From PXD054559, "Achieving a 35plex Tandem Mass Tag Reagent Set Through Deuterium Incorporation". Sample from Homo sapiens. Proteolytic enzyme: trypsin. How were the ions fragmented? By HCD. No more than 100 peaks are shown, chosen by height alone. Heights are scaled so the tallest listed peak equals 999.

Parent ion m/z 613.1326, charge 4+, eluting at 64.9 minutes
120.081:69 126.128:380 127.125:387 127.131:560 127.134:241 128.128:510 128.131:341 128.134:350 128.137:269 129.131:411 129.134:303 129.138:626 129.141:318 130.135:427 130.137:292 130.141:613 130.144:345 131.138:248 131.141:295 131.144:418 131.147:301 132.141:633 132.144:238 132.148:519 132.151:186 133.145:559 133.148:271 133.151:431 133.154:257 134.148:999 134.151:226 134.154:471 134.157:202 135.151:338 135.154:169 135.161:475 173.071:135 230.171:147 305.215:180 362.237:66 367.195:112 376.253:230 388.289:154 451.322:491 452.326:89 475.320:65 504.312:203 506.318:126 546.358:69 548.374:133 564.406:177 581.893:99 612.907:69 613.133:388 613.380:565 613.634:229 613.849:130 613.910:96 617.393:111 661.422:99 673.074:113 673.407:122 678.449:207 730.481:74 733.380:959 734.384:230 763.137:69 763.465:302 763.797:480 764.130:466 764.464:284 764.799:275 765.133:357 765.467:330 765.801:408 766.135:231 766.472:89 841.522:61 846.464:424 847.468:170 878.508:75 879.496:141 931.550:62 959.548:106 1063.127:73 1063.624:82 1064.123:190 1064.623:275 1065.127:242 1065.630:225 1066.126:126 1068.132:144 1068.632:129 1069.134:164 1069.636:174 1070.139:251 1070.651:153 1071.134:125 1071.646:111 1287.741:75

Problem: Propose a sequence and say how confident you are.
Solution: (tmtpro)-GLAAIK(tmtpro)FEGAIYRK(tmtpro) 99%

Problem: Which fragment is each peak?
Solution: y1 451.322 | y6 2+ 506.318 | y8 1287.741 | b1 362.237 | b2 475.320 | b3 546.358 | b4 617.393 | b5 730.481 | b6 2+ 581.893 | precursor 4+ 613.133 | F immonium 120.081 | tag ion 305.215 | tag reporter 126.128 | tag reporter 127.125 | tag reporter 127.131 | tag reporter 127.134 | tag reporter 128.128 | tag reporter 128.131 | tag reporter 128.134 | tag reporter 128.137 | tag reporter 129.131 | tag reporter 129.134 | tag reporter 129.138 | tag reporter 129.141 | tag reporter 130.135 | tag reporter 130.137 | tag reporter 130.141 | tag reporter 130.144 | tag reporter 131.138 | tag reporter 131.141 | tag reporter 131.144 | tag reporter 131.147 | tag reporter 132.141 | tag reporter 132.144 | tag reporter 132.148 | tag reporter 132.151 | tag reporter 133.145 | tag reporter 133.148 | tag reporter 133.151 | tag reporter 133.154 | tag reporter 134.148 | tag reporter 134.151 | tag reporter 134.154 | tag reporter 134.157 | tag reporter 135.151 | tag reporter 135.154 | tag reporter 135.161 | y1 isotope 452.326 | precursor 4+ isotope 613.380 | precursor 4+ 2nd isotope 613.634

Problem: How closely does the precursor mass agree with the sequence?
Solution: m/z (calc) = 613.1332; error = -1.0 ppm.

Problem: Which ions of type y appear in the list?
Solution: y1, y6 and y8.